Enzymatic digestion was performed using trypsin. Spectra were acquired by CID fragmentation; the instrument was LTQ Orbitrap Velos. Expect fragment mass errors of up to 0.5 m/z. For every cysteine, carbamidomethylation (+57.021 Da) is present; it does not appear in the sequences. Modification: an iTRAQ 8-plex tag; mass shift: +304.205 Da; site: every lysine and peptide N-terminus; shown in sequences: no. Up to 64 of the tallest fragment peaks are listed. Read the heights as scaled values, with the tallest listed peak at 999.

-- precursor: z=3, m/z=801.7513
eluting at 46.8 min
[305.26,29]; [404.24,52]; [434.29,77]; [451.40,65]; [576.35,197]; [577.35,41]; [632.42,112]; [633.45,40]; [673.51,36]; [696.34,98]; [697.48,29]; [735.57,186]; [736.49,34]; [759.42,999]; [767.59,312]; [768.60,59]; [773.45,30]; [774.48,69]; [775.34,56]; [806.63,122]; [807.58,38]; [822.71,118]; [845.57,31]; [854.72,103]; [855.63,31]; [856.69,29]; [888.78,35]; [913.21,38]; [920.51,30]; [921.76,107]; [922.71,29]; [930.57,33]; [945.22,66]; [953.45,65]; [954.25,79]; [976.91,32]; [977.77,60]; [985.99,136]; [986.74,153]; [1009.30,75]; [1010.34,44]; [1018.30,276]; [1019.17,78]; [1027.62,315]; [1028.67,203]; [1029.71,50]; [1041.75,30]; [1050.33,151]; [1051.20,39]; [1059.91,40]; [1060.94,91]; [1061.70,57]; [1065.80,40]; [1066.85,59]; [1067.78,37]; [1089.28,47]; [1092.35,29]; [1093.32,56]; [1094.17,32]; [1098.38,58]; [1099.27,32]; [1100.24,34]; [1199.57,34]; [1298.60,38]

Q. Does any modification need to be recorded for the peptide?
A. Yes, as follows: oxidation on M2 and oxidation on M9.

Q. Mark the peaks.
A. 451.40 y1 +K, 806.63 y4 +QNL, 921.76 y5 +D, 854.72 y11^2, 985.99 y13^2 +M[+15.9949]D, 696.34 b3 +EM[+15.9949]D, 953.45 b5 +EQ, 920.51 b12^2, 697.48 b3 iso1, 807.58 y4 iso1, 922.71 y5 iso1

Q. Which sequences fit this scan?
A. EM[+15.9949]DEQIRLM[+15.9949]DQNLK, probability 99%

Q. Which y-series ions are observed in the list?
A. y1, y4, y5, y11 and y13.

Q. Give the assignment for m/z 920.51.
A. m/z 920.51 is due to b12^2, that is, the first 12 residues (EMDEQIRLMDQN), charge 2+.

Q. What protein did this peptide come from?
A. Tropomyosin alpha-3 chain (Tpm3, Q63610, Rattus norvegicus), residues 156 to 169.

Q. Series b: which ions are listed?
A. b3, b5 and b12.